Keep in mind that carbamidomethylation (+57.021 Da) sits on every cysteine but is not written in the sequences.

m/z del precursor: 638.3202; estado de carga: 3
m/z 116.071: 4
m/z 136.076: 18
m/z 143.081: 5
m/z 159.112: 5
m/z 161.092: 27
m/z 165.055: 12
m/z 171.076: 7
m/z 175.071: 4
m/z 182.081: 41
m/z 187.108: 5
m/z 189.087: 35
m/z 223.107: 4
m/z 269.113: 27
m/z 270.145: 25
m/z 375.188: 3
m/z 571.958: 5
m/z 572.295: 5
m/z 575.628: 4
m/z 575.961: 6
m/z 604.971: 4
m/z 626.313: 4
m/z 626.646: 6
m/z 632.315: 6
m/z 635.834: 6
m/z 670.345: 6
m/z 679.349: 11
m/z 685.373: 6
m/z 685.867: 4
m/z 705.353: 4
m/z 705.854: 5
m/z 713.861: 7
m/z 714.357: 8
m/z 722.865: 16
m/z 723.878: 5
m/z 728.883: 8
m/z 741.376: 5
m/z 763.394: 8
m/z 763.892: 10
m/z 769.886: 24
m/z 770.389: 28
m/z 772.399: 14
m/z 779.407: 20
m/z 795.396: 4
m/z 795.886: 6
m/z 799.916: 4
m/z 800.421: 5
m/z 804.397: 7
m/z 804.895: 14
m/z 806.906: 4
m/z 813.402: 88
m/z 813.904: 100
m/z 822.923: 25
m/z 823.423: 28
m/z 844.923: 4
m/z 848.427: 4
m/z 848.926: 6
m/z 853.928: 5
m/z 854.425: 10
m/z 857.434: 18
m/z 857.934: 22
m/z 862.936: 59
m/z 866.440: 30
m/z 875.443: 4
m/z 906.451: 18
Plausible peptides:
#1 TSVSGAQKGRKQGGSQSSY (prob. 99%)
Modified residues: none; Theoretical neutral mass: 1911.9399 Da; Bond coverage: 9 of 18; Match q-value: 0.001; Protein: Semenogelin-1 (SEMG1, P04279); Peptide ends: one end was not made by the enzyme; Residues whose order the peaks leave open: Q7-Q16
Labelled peaks: 182.081 -> y1 +Y | 269.113 -> y2 +S | 705.854 -> y13++ | 741.376 -> y14++ +A | 769.886 -> y15++ +G | 813.402 -> y16++ +S | 862.936 -> y17++ +V | 575.628 -> y17+++ | 906.451 -> y18++ +S | 189.087 -> b2 +TS | 375.188 -> b4 +VS | 779.407 -> b16++ | 822.923 -> b17++ +S | 866.440 -> b18++ +S | 804.397 -> y16-H2O++ | 804.895 -> y16-NH3++ | 853.928 -> y17-H2O++ | 854.425 -> y17-NH3++ | 171.076 -> b2-H2O | 270.145 -> b3-H2O | 857.434 -> b18-H2O++ | 857.934 -> b18-NH3++ | 161.092 -> a2 | 632.315 -> precursor-H2O+++ | 159.112 -> int(SV-CO) | 175.071 -> int(SS) | 187.108 -> int(SV) | 136.076 -> Y immonium | 575.961 -> y17+++ M+1 | 770.389 -> y15++ M+1 | 813.904 -> y16++ M+1 | 823.423 -> b17++ M+1

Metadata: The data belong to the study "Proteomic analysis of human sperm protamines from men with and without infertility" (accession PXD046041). Species: Homo sapiens. Experimental condition: material: sperm; extract: acid-extracted protamines, gel bands of protamine 1 and 2. Protein cleavage by chymotrypsin. The peptides were measured on Orbitrap Fusion Lumos.